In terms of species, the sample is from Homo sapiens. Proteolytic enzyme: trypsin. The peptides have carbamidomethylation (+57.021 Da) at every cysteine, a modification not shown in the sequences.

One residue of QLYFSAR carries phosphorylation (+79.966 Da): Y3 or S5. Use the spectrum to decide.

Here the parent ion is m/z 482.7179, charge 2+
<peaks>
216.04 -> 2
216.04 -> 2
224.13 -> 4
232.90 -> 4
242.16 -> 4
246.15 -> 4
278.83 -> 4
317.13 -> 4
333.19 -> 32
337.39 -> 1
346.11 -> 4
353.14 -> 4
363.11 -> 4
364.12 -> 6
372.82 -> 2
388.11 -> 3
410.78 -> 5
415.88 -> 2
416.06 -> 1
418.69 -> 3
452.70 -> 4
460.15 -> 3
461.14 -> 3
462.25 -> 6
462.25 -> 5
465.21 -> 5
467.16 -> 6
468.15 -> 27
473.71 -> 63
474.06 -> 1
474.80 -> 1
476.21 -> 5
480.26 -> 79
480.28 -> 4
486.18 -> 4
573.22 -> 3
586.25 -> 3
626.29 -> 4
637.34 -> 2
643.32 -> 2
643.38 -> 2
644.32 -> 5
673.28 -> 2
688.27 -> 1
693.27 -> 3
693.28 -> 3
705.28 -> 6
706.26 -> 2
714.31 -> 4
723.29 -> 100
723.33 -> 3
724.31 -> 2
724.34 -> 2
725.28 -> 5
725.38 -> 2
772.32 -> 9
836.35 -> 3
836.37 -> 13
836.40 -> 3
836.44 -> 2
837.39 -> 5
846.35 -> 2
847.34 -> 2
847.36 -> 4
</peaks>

The modification is located at Y3, i.e. QLY(+79.97)FSAR. Agreement with y3 at 333.19 and y4 at 480.26 is found for Y3 but not for S5.

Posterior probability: 0.99
Labelled peaks:
- imm Y(ph), 216.04
- b2-H2O, 224.13
- y2, 246.15
- y3, 333.19
- y5-H2O++, 353.14
- y6++, 418.69
- y4-H2O, 462.25
- b3-H2O, 467.16
- b3-NH3, 468.15
- parent-H2O++, 473.71
- y4, 480.26
- y5-H2O, 705.28
- y5-NH3, 706.26
- y5, 723.29
- b6-H2O, 772.32
- y6, 836.37